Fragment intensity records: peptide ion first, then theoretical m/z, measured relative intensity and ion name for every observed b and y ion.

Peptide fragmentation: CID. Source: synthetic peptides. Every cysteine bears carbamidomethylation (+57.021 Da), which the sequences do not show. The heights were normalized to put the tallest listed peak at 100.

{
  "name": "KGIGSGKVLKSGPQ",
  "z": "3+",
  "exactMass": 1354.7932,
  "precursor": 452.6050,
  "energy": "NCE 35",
  "mzs": [147.076, 150.108, 186.124, 222.134, 244.129, 299.208, 301.151, 315.184, 356.229, 364.719, 388.183, 420.769, 443.261, 457.277, 484.816, 500.283, 516.278, 528.332, 529.304, 556.843, 585.846, 605.369, 614.356, 628.378, 629.362, 727.446, 728.430, 840.530, 856.525, 913.547, 968.625, 1000.579, 1055.657, 1057.600],
  "intensities": [6, 1, 3, 1, 8, 2, 3, 4, 7, 26, 8, 8, 12, 1, 11, 9, 21, 3, 10, 9, 8, 40, 100, 20, 51, 1, 19, 3, 1, 1, 1, 1, 1, 1],
  "ann": ["y1", "b3 2+", "b2", "b5 2+", "y2", "b3", "y3", "y6 2+", "b4", "y7 2+", "y4", "b9 2+", "b5", "y9 2+", "b10 2+", "b6", "y5", "b11 2+", "y11 2+", "b12 2+", "y12 2+", "b13 2+", "y13 2+", "b7", "y6", "b8", "y7", "b9", "y8", "y9", "b10", "y10", "b11", "y11"]
}

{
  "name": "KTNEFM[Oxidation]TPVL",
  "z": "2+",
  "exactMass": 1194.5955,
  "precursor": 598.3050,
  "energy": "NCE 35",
  "mzs": [230.150, 231.170, 328.223, 344.193, 384.173, 429.271, 434.697, 473.235, 483.223, 532.758, 576.306, 620.304, 723.375, 767.339, 852.417, 868.387, 965.440, 966.460, 1064.508, 1067.508],
  "intensities": [1, 2, 43, 2, 1, 37, 2, 28, 14, 100, 19, 15, 23, 43, 3, 91, 1, 4, 33, 3],
  "ann": ["b2", "y2", "y3", "b3", "b6 2+", "y4", "b7 2+", "b4", "b8 2+", "b9 2+", "y5", "b5", "y6", "b6", "y7", "b7", "b8", "y8", "b9", "y9"]
}

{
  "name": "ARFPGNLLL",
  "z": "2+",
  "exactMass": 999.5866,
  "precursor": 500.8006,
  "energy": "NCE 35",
  "mzs": [228.146, 236.637, 245.186, 358.270, 375.214, 378.711, 435.253, 465.282, 472.267, 472.313, 529.288, 529.334, 626.387, 643.331, 756.415, 773.456, 869.499],
  "intensities": [1, 1, 5, 1, 3, 11, 100, 1, 1, 1, 1, 1, 3, 1, 17, 3, 6],
  "ann": ["b2", "b4 2+", "y2", "y3", "b3", "b7 2+", "b8 2+", "y8 2+", "b4", "y4", "b5", "y5", "y6", "b6", "b7", "y7", "b8"]
}

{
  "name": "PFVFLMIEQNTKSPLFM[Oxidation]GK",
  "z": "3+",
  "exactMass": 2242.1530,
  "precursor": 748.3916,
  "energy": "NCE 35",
  "mzs": [245.128, 249.623, 306.165, 344.197, 351.170, 354.691, 398.207, 462.255, 491.265, 498.238, 512.778, 569.800, 604.349, 611.322, 633.829, 698.350, 708.375, 735.390, 754.893, 768.400, 795.407, 816.926, 820.413, 848.474, 873.468, 876.955, 923.502, 950.489, 977.516, 1000.023, 1020.520, 1024.550, 1049.031, 1073.557, 1105.575, 1138.593, 1219.618, 1266.651, 1320.666, 1395.694, 1448.761, 1508.778, 1535.793, 1632.845, 1639.818, 1745.929],
  "intensities": [15, 1, 1, 16, 1, 1, 1, 2, 8, 2, 1, 4, 15, 1, 9, 15, 11, 10, 4, 2, 11, 1, 56, 6, 1, 39, 3, 97, 4, 100, 1, 2, 1, 18, 2, 1, 1, 1, 1, 1, 1, 1, 1, 1, 1, 1],
  "ann": ["b2", "y4 2+", "y5 2+", "b3", "y3", "y6 2+", "y7 2+", "y8 2+", "b4", "y4", "y9 2+", "y10 2+", "b5", "y5", "y11 2+", "y12 2+", "y6", "b6", "y13 2+", "b13 2+", "y7", "b14 2+", "y14 2+", "b7", "b15 2+", "y15 2+", "y8", "y16 2+", "b8", "y17 2+", "b17 2+", "y9", "b18 2+", "y18 2+", "b9", "y10", "b10", "y11", "b11", "y12", "b12", "y13", "b13", "b14", "y14", "b15"]
}

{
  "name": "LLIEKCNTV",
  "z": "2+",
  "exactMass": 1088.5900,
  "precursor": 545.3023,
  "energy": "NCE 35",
  "mzs": [219.134, 227.175, 299.202, 311.155, 333.177, 340.259, 379.217, 432.218, 436.239, 469.302, 486.763, 488.760, 493.208, 597.397, 621.302, 750.345, 757.428, 863.429, 871.471, 972.518, 976.513],
  "intensities": [4, 43, 1, 2, 2, 11, 1, 70, 1, 18, 61, 9, 6, 3, 19, 42, 3, 100, 7, 9, 2],
  "ann": ["y2", "b2", "b5 2+", "y5 2+", "y3", "b3", "b6 2+", "y7 2+", "b7 2+", "b4", "b8 2+", "y8 2+", "y4", "b5", "y5", "y6", "b6", "y7", "b7", "b8", "y8"]
}

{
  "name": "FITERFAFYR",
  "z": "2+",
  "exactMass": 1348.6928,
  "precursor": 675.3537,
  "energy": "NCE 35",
  "mzs": [261.160, 324.179, 338.182, 352.182, 362.207, 397.713, 430.232, 433.232, 485.251, 491.250, 494.754, 545.277, 556.288, 588.298, 601.819, 647.351, 703.356, 794.420, 859.457, 865.457, 988.500, 1012.525, 1089.548, 1175.588, 1202.632],
  "intensities": [11, 1, 11, 1, 6, 1, 100, 1, 22, 3, 7, 9, 30, 4, 8, 39, 70, 7, 3, 27, 1, 50, 4, 59, 1],
  "ann": ["b2", "b5 2+", "y2", "y5 2+", "b3", "b6 2+", "y6 2+", "b7 2+", "y3", "b4", "y7 2+", "y8 2+", "y4", "b9 2+", "y9 2+", "b5", "y5", "b6", "y6", "b7", "y7", "b8", "y8", "b9", "y9"]
}

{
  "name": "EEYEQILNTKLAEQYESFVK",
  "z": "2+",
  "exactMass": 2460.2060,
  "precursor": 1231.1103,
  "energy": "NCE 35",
  "mzs": [393.250, 422.156, 480.282, 551.198, 607.309, 609.324, 671.356, 679.257, 681.351, 772.388, 778.901, 781.391, 792.341, 835.443, 891.985, 900.446, 905.425, 926.952, 956.015, 991.473, 1019.468, 1020.536, 1029.489, 1034.989, 1100.526, 1102.068, 1108.523, 1120.516, 1158.057, 1166.589, 1213.610, 1248.611, 1341.705, 1361.695, 1432.732, 1442.753, 1556.796, 1561.774, 1669.880, 1689.833, 1782.964, 1852.896, 1911.022, 1981.939],
  "intensities": [2, 3, 11, 2, 1, 7, 2, 4, 1, 10, 1, 1, 14, 3, 5, 24, 9, 4, 13, 3, 4, 10, 28, 2, 45, 33, 1, 10, 5, 52, 100, 4, 27, 18, 11, 31, 44, 14, 47, 5, 12, 3, 2, 8],
  "ann": ["y3", "b3", "y4", "b4", "y10 2+", "y5", "y11 2+", "b5", "b11 2+", "y6", "y13 2+", "b13 2+", "b6", "y14 2+", "y15 2+", "y7", "b7", "b15 2+", "y16 2+", "b16 2+", "b8", "y17 2+", "y8", "b17 2+", "y9", "y18 2+", "b18 2+", "b9", "b19 2+", "y19 2+", "y10", "b10", "y11", "b11", "b12", "y12", "y13", "b13", "y14", "b14", "y15", "b15", "y16", "b16"]
}

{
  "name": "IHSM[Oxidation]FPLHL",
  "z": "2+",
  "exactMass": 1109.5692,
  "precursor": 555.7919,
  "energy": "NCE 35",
  "mzs": [240.152, 243.112, 251.150, 269.161, 338.182, 365.173, 382.245, 387.204, 479.298, 485.218, 490.245, 499.250, 626.366, 632.286, 729.339, 773.401, 842.423, 860.433, 979.482, 997.492],
  "intensities": [1, 7, 46, 11, 7, 1, 2, 2, 13, 6, 100, 88, 6, 9, 4, 8, 18, 68, 5, 2],
  "ann": ["y4 2+", "b4 2+", "b2", "y2", "b3", "b6 2+", "y3", "y6 2+", "y4", "b4", "b8 2+", "y8 2+", "y5", "b5", "b6", "y6", "b7", "y7", "b8", "y8"]
}

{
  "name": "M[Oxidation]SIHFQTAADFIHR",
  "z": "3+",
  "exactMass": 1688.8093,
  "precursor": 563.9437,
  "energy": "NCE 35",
  "mzs": [175.119, 213.135, 235.075, 243.112, 286.669, 312.178, 316.647, 344.182, 348.159, 379.701, 380.676, 415.219, 425.262, 431.200, 465.743, 466.718, 485.218, 502.237, 529.773, 559.750, 572.330, 603.307, 632.286, 633.285, 671.836, 687.357, 689.827, 728.378, 758.356, 758.394, 760.345, 771.894, 829.432, 861.392, 930.479, 932.429, 1003.467, 1058.538, 1118.494, 1205.606, 1265.562, 1378.646],
  "intensities": [8, 3, 8, 1, 14, 27, 2, 16, 14, 21, 13, 17, 47, 26, 11, 38, 8, 17, 5, 1, 32, 10, 4, 8, 46, 64, 5, 21, 100, 100, 19, 15, 17, 10, 9, 13, 6, 1, 15, 1, 4, 1],
  "ann": ["y1", "y3 2+", "b2", "b4 2+", "y4 2+", "y2", "b5 2+", "y5 2+", "b3", "y6 2+", "b6 2+", "y7 2+", "y3", "b7 2+", "y8 2+", "b8 2+", "b4", "b9 2+", "y9 2+", "b10 2+", "y4", "y10 2+", "b5", "b11 2+", "y11 2+", "y5", "b12 2+", "y12 2+", "b13 2+", "y6", "b6", "y13 2+", "y7", "b7", "y8", "b8", "b9", "y9", "b10", "y10", "b11", "b12"]
}

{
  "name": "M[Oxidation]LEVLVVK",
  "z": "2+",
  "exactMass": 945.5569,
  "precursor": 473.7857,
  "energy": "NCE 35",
  "mzs": [147.113, 246.181, 261.127, 279.205, 343.726, 345.250, 390.169, 400.268, 458.334, 489.238, 557.402, 602.322, 686.445, 701.390, 799.529, 800.459],
  "intensities": [6, 13, 24, 1, 1, 13, 17, 1, 16, 5, 36, 6, 100, 12, 21, 15],
  "ann": ["y1", "y2", "b2", "y5 2+", "y6 2+", "y3", "b3", "y7 2+", "y4", "b4", "y5", "b5", "y6", "b6", "y7", "b7"]
}

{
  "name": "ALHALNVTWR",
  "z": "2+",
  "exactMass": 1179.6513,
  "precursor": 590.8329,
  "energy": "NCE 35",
  "mzs": [175.119, 185.128, 322.187, 338.182, 360.214, 361.198, 393.224, 430.243, 462.246, 498.772, 503.777, 506.309, 555.314, 561.314, 620.352, 675.357, 719.420, 788.441, 820.468, 859.478, 996.537, 1006.547, 1109.621],
  "intensities": [1, 1, 12, 1, 1, 3, 10, 1, 7, 100, 2, 8, 5, 5, 2, 15, 5, 25, 3, 32, 3, 1, 1],
  "ann": ["y1", "b2", "b3", "y5 2+", "b7 2+", "y2", "b4", "y7 2+", "y3", "y8 2+", "b9 2+", "b5", "y9 2+", "y4", "b6", "y5", "b7", "y6", "b8", "y7", "y8", "b9", "y9"]
}